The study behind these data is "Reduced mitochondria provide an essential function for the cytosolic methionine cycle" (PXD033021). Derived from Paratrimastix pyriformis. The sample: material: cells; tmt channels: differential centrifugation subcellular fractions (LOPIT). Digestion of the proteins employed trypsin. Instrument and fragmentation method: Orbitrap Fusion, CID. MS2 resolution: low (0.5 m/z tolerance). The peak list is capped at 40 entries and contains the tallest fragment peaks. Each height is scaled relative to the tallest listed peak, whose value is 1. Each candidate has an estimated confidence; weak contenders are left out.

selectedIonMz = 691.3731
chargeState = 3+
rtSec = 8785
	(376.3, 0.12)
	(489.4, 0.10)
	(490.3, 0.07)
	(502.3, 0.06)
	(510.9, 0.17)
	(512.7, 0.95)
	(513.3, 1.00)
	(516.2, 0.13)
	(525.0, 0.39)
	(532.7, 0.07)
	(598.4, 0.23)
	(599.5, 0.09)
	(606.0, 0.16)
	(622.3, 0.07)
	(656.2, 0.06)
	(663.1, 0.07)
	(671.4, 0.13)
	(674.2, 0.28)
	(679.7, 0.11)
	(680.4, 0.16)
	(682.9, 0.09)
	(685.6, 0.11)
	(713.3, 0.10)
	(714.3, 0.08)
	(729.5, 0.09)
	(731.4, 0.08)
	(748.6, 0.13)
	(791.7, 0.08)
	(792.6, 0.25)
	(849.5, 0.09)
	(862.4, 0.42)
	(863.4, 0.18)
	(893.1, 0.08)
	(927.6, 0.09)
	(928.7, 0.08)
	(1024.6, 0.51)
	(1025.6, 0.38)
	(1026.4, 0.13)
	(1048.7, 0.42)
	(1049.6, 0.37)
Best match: (tmt)-YILENWPDVDPNVLR
Assignment confidence: 90%
Modified residues: a TMT 6/10/11-plex tag on the N-terminus; Calculated monoisotopic mass: 2071.0941 Da; Error: +1.6 ppm; Intensity explained: 52%; Precursor neutral mass: 2071.097 Da; Order not fixed by the main ion series: Y1-E4, D8-V9, P11-V13, L14-R15
Peak labels: 512.7 [y9^2], 598.4 [y5], 599.5 [y5 isotope], 606.0 [y10^2], 663.1 [y11^2], 671.4 [b9-H2O^2], 680.4 [b9^2], 685.6 [parent-H2O^3], 713.3 [y6], 748.6 [b4], 862.4 [b5], 863.4 [b5 isotope], 893.1 [b13^2], 927.6 [y8], 1024.6 [y9], 1025.6 [y9 isotope], 1048.7 [b6]